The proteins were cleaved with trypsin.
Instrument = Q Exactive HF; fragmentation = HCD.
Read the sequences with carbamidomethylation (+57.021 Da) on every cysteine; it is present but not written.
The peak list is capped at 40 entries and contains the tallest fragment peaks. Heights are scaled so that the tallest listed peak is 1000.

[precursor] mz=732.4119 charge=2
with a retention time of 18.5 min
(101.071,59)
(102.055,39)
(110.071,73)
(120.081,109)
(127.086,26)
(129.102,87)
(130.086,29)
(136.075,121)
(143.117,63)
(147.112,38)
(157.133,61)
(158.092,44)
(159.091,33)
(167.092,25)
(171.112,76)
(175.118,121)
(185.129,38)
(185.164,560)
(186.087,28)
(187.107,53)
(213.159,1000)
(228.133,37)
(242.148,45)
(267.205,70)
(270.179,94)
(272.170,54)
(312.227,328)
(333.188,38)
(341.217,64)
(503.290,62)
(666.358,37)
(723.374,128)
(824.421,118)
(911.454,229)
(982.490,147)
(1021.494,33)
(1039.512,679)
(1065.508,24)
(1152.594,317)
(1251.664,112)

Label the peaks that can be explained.
  175.118 y1
  333.188 y3
  503.290 y5
  666.358 y6
  723.374 y7
  824.421 y8
  911.454 y9
  982.490 y10
  1039.512 y11
  1152.594 y12
  1251.664 y13
  213.159 b2
  312.227 b3
  158.092 y1-NH3
  1021.494 y11-H2O
  185.164 a2
  143.117 int(IG-CO)
  157.133 int(LA-CO)
  171.112 int(IG)
  185.129 int(LA)
  242.148 int(IGA)
  270.179 int(VIG)
  341.217 int(VIGA)
  136.075 Imm-Y

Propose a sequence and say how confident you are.
VLVIGASTGYGLASR, very high